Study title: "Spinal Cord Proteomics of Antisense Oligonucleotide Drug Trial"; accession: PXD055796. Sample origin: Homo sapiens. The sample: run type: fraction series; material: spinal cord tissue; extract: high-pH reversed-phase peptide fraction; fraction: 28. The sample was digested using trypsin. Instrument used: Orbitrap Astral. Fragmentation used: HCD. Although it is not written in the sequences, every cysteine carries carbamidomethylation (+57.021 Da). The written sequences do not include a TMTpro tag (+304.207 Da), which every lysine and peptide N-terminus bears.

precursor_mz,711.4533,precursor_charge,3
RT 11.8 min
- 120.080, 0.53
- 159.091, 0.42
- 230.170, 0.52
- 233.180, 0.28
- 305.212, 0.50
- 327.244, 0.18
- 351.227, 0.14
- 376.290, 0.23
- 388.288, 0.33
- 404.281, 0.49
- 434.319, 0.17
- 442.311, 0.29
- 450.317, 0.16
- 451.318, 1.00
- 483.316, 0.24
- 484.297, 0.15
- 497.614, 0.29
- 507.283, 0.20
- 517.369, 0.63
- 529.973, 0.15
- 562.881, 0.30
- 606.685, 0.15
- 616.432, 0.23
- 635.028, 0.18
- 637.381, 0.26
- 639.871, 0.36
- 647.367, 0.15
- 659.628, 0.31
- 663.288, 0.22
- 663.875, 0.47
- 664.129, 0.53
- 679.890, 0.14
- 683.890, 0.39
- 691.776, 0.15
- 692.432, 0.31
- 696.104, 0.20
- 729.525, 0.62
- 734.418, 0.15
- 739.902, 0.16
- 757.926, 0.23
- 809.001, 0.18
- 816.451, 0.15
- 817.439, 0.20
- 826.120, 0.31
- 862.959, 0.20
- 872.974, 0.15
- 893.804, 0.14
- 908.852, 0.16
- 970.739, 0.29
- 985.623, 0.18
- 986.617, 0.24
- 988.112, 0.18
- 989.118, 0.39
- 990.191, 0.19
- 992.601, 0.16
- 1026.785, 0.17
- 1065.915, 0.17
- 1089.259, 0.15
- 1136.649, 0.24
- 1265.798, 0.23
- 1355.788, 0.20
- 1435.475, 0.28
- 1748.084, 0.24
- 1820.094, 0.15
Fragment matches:
- y(1)+, 451.32
- b(2)+, 517.37
- b(4)+, 729.53
- cleaved tag, 305.21
- b(1)+, 404.28
- y(2)++, 442.31
- b(7)+, 1136.65
- b(3)+, 616.43
- a(1)+, 376.29
What it could be:
1. VLVLYDEIKK, probability 0.50
2. VLVLYDELKK, probability 0.50
The I/L forms fit the peaks equally well.